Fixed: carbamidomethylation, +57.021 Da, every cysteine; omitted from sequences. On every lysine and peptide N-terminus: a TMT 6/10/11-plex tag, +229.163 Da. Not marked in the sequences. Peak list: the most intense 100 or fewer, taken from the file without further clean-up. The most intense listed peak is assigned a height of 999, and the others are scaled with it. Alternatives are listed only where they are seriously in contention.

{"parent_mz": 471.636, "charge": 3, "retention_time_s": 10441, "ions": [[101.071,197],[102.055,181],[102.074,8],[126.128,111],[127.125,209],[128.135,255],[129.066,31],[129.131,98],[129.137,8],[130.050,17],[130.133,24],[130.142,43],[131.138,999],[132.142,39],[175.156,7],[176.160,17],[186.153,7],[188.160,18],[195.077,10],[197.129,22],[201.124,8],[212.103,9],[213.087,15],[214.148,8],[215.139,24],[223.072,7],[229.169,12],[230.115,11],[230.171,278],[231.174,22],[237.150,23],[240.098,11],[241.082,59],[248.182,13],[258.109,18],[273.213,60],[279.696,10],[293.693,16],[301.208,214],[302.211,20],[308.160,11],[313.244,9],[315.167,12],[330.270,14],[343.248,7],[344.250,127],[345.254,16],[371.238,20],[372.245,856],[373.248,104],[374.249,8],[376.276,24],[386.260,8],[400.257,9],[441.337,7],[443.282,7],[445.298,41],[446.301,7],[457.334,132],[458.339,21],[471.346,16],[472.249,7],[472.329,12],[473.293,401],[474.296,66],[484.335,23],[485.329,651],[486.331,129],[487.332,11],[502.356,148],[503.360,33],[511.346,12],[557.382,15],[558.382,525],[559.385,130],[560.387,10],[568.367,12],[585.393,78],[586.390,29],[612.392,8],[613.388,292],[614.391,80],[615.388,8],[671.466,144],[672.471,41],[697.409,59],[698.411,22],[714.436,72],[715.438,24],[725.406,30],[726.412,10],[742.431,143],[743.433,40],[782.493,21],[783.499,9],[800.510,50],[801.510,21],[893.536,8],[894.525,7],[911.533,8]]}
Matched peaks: 131.138 (tag reporter) | 372.245 (b2) | 485.329 (b3) | 558.382 (y3) | 613.388 (b4) | 230.171 (tag ion) | 128.135 (tag reporter) | 301.208 (b1) | 127.125 (tag reporter) | 101.071 (Q immonium) | 102.055 (E immonium) | 671.466 (y4) | 742.431 (b5) | 457.334 (a3) | 559.385 (y3 isotope) | 486.331 (b3 isotope) | 344.250 (a2) | 126.128 (tag reporter) | 373.248 (b2 isotope) | 129.131 (tag reporter) | 614.391 (b4 isotope) | 585.393 (a4) | 714.436 (a5) | 273.213 (a1) | 800.510 (y5) | 130.142 (tag reporter) | 445.298 (y2) | 672.471 (y4 isotope) | 743.433 (b5 isotope) | 132.142 (tag reporter isotope) | 725.406 (b5-NH3) | 715.438 (a5 isotope) | 130.133 (tag reporter) | 376.276 (y1) | 231.174 (tag ion isotope) | 801.510 (y5 isotope) | 782.493 (y5-H2O) | 458.339 (a3 isotope) | 302.211 (b1 isotope) | 258.109 (QE internal) | 345.254 (a2 isotope) | 240.098 (QE-H2O internal) | 487.332 (b3 2nd isotope) | 230.115 (QE-CO internal) | 560.387 (y3 2nd isotope) | 279.696 (y3++) | 726.412 (b5-NH3 isotope) | 783.499 (y5-H2O isotope) | 102.074 (Q immonium isotope) | 214.148 (y2-H2O++) | 911.533 (y6-NH3) | 129.137 (tag reporter) | 374.249 (b2 2nd isotope) | 446.301 (y2 isotope)
Plausible peptides:
1. AALQELLS(-18.01)K: 90%
Mods: dehydration on S8; Molecular formula: C59[13C]8H115N13[15N]2O17; Monoisotopic mass: 1411.8804 Da; Intensity explained: 84%; Bonds covered: 8 of 8; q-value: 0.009; Measured neutral mass: 1411.886 Da; Residues the ladder does not order: none

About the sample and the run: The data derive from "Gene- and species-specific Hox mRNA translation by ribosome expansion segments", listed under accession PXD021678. Biological source: Mus musculus. Experimental condition: strain: C3H/10T1/2; material: cell lysate; extract: 4xS1m aptamer RNA pulldown, RNase A eluate. Digestion was done with trypsin. Fragmentation was carried out by HCD, with LTQ Orbitrap Elite as the instrument.